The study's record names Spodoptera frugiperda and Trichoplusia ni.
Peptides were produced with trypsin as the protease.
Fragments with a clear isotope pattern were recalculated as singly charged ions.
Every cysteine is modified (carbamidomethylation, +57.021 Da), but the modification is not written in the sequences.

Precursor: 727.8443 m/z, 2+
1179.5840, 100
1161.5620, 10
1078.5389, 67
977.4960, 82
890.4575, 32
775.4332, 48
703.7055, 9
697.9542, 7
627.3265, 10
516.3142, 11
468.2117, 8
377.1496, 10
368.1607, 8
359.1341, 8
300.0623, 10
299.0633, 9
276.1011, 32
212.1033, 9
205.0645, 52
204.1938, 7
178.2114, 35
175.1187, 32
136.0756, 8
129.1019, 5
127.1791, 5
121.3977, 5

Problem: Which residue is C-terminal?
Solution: The residue is arginine (R).

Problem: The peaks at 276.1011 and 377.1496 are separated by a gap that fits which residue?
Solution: Gap: 101.0485 | Match: threonine (T) | Residue mass: 101.0477

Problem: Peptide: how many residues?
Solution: 14 residues in total.

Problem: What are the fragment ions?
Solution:
y11 1179.5840
y9 977.4960
y10 1078.5389
b2 205.0645
y7 775.4332
y8 890.4575
b3 276.1011
y1 175.1187
y4 516.3142
b4 377.1496
b3-CH4SO 212.1033

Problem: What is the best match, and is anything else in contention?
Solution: M(+15.99)GATTSDGTTILDR
Confidence: high
Close rivals: none found